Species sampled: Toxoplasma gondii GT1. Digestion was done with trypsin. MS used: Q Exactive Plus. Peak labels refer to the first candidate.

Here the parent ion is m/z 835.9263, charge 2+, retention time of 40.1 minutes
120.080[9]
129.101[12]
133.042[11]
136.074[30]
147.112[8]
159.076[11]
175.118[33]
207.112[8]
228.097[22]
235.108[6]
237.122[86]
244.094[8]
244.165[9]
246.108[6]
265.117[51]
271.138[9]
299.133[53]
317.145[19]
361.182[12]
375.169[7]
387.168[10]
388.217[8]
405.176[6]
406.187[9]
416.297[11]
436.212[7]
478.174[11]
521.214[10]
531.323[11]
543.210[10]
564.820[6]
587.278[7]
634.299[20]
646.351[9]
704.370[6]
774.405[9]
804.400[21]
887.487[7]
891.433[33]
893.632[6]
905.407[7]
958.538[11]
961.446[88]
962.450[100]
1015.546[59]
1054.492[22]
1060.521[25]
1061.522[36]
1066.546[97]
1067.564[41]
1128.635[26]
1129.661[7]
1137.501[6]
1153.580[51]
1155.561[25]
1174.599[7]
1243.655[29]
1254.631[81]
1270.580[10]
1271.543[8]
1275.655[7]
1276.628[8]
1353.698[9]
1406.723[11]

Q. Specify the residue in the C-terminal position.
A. Lysine (K).

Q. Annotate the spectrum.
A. 129.101 = y1-H2O, 136.074 = imm Y, 147.112 = y1, 237.122 = a2, 265.117 = b2, 416.297 = y3, 531.323 = y4, 543.210 = b4, 564.820 = y10++, 646.351 = y5, 774.405 = y6, 887.487 = y7, 958.538 = y8, 1015.546 = y9, 1128.635 = y10, 1243.655 = y11, 1406.723 = y12

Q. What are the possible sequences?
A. TYYDIGALQDDRLK (prob. 0.99)

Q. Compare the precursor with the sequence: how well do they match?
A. +4.1 ppm, based on a calculated m/z of 835.9229.

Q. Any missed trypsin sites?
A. The missed-cleavage count is 1, with no cut after R12.